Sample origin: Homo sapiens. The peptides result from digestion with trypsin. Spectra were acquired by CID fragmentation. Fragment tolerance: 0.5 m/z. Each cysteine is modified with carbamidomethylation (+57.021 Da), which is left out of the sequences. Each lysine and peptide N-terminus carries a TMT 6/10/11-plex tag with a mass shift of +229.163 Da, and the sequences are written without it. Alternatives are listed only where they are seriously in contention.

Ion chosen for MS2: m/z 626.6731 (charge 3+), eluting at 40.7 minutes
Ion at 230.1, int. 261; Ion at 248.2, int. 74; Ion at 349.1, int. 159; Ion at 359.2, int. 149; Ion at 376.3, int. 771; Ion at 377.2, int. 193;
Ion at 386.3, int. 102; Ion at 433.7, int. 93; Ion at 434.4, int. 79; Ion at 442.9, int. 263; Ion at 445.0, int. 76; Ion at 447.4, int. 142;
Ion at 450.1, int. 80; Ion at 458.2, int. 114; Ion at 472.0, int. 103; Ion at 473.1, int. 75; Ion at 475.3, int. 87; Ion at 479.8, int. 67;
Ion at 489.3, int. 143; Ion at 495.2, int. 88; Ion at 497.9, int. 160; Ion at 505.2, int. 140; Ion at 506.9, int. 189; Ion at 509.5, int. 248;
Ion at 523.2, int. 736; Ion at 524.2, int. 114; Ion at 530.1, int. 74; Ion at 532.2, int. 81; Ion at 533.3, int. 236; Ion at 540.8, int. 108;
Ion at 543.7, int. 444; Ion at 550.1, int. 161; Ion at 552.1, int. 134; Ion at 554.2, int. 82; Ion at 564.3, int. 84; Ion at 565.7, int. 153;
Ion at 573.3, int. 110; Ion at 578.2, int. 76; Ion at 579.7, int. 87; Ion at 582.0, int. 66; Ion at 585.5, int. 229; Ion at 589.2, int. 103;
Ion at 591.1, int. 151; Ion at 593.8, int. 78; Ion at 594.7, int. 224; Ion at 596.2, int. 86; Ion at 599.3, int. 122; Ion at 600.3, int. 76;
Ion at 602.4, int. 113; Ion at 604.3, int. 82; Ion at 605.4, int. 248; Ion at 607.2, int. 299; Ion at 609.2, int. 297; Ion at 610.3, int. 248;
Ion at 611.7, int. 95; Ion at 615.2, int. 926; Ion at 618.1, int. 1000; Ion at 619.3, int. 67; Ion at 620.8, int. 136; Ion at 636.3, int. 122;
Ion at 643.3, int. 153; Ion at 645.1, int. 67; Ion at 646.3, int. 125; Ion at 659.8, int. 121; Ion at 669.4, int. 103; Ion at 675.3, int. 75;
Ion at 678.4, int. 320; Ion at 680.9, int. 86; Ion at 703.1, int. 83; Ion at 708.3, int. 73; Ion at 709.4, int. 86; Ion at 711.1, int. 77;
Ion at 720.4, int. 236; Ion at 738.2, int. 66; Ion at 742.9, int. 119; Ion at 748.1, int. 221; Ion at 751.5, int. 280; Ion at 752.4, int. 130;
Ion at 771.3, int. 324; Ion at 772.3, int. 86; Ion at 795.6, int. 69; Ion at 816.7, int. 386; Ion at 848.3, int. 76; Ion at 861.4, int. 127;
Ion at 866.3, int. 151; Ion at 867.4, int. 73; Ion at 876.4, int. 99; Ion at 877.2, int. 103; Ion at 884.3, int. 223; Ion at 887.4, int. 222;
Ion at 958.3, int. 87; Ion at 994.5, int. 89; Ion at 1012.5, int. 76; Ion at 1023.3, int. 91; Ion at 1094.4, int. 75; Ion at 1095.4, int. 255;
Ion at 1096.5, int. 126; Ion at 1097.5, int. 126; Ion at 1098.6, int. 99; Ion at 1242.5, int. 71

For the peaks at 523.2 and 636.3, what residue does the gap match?
The observed gap, 113.1, agrees with the residue mass of leucine or isoleucine (L/I), 113.1.

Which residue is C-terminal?
The residue is lysine (K).

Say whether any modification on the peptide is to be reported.
Yes, it has oxidation on M11.

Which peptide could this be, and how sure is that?
EVGQQLQDDLM(ox)K
Est. probability: 99%

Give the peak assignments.
mz,ion
359.2,b1
376.3,y1
377.2,y1 isotope
433.7,y5 2+ or b6-H2O 2+
442.9,b6 2+
458.2,b2
497.9,y6 2+ or b7-H2O 2+
506.9,b7 2+
523.2,y2
524.2,y2 isotope
554.2,y7 2+
564.3,b8 2+
618.1,y8 2+
620.8,precursor-H2O 3+
636.3,y3
643.3,b4
678.4,b10 2+
711.1,y10 2+
751.5,y4 or y11-H2O 2+
771.3,b5
772.3,b5 isotope
848.3,y5-H2O
866.3,y5
884.3,b6
994.5,y6
1012.5,b7
1242.5,b9

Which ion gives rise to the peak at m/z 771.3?
You are looking at b5 at m/z 771.3, which corresponds to the first 5 residues (EVGQQ), charge 1+.